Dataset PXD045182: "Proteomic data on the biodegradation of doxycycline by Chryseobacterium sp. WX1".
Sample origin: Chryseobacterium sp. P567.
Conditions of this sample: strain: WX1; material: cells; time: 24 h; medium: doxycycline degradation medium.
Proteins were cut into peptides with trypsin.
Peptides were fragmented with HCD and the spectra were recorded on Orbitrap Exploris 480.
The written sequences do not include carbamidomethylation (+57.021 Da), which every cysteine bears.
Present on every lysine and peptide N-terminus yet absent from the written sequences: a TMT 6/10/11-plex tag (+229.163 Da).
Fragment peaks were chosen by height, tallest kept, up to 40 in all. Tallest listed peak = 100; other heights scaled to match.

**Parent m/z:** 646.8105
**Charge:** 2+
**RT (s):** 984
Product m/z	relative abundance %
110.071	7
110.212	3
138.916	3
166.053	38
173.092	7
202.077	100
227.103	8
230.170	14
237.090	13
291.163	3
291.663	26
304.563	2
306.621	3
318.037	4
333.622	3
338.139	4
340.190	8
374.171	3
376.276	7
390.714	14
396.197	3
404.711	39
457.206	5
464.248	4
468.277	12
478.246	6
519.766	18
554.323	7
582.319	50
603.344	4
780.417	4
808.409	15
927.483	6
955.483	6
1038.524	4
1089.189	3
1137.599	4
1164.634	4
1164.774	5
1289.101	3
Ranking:
1) THNPEFTAM[Oxidation]	99%
Formula: C53[13C]4H86N13[15N]O18S
Calculated mass: 1291.6070 Da
Precursor mass error: -0.4 ppm
Intensity explained: 58%
Bonds covered: 7 of 8
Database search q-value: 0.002
Observed mass: 1291.606 Da
Fragment matches: 582.319 -> b3, 404.711 -> b5^2+, 166.053 -> y1, 519.766 -> b7-H2O^2+, 808.409 -> b5, 230.170 -> tag ion, 237.090 -> y2, 468.277 -> b2, 227.103 -> internal PE, 340.190 -> b4^2+, 173.092 -> y2-CH4SO, 554.323 -> a3, 110.071 -> H immonium, 478.246 -> b6^2+, 955.483 -> b6, 927.483 -> a6, 338.139 -> y3, 1038.524 -> b7-H2O, 780.417 -> a5, 374.171 -> internal PEF, 396.197 -> b5-NH3^2+